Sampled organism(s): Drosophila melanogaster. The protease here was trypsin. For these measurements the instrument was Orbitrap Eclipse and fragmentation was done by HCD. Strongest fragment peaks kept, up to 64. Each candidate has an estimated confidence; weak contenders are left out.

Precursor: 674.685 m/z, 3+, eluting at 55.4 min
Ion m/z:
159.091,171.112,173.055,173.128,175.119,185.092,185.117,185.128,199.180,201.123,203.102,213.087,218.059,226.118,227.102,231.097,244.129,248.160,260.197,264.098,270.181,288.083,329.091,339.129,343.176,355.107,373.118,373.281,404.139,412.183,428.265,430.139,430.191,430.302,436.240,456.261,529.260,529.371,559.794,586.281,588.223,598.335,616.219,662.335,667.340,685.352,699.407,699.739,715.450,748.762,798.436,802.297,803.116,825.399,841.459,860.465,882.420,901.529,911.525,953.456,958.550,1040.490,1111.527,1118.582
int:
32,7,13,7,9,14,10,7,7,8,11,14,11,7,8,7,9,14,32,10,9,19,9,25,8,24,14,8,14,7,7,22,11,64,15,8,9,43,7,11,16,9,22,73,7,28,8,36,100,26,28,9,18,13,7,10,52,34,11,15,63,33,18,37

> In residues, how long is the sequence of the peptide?
21 residues.

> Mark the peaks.
b2 173.06, a3 244.13, y2 248.16, internal GVI 270.18, b5-H2O 412.18, b5 430.19, y4 436.24, b6 529.26, b7 586.28, y6 662.34, b8-H2O 667.34, b8 685.35, b9 798.44, y7 825.40, y8 882.42, b10 911.53, y9 953.46, y10 1040.49, y11 1111.53

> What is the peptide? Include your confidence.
{"N(+0.98)GVSAVGVILASAGYPETSTK": "98%"}

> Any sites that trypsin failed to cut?
Zero.

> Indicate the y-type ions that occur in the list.
y2, y4, y6, y7, y8, y9, y10 and y11.

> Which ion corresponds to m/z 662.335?
m/z 662.335 corresponds to y6, i.e. the last 6 residues (PETSTK), charge 1+.